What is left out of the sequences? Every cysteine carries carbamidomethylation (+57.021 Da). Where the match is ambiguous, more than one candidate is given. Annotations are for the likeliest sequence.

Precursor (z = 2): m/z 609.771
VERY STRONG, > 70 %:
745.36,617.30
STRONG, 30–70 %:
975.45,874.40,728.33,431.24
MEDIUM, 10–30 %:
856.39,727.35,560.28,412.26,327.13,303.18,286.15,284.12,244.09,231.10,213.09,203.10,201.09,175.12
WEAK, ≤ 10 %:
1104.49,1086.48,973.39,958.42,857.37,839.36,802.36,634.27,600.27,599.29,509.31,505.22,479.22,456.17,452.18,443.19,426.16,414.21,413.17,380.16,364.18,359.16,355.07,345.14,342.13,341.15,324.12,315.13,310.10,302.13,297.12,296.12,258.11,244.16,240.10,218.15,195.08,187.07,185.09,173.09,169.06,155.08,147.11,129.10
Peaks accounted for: [(169.06, "internal GE-H2O"), (175.12, "y1+"), (187.07, "internal GE"), (203.10, "internal ET-CO"), (213.09, "internal ET-H2O"), (231.10, "internal ET"), (240.10, "internal EQ-H2O"), (244.09, "b2+"), (258.11, "internal EQ"), (286.15, "y2-NH3+"), (297.12, "internal EQG-H2O"), (303.18, "y2+"), (315.13, "internal EQG"), (327.13, "b3-H2O+"), (341.15, "internal TEQ-H2O"), (345.14, "b3+"), (359.16, "internal TEQ"), (364.18, "y6-H2O++"), (414.21, "y3-NH3+"), (431.24, "y3+"), (443.19, "internal QGEQ"), (456.17, "b4-H2O+"), (479.22, "y8-H2O++"), (560.28, "y4+"), (599.29, "y5-H2O+"), (600.27, "y5-NH3+"), (617.30, "y5+"), (727.35, "y6-H2O+"), (728.33, "y6-NH3+"), (745.36, "y6+"), (856.39, "y7-H2O+"), (857.37, "y7-NH3+"), (874.40, "y7+"), (958.42, "y8-NH3+"), (975.45, "y8+"), (1086.48, "y9-H2O+"), (1104.49, "y9+")]
What it could be:
* (carb)-AETEQGEQQR (confidence 99%)
Modifications: carbamylation on the N-terminus
Theoretical neutral mass: 1217.5273 Da
Cleavages seen: 9 of 9
From protein: Plectin (PLEC, Q15149)
Precursor neutral mass: 1217.527 Da

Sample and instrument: Biological source: Homo sapiens. Sample details: clinical group: histologically normal; time: adult; material: CD4+ T cells; extract: basic reversed-phase peptide fractionation; method: basic reversed-phase fractionation, LTQ Orbitrap Elite; fraction: 20. The digesting enzyme was trypsin. The technique used to fragment the peptides was HCD.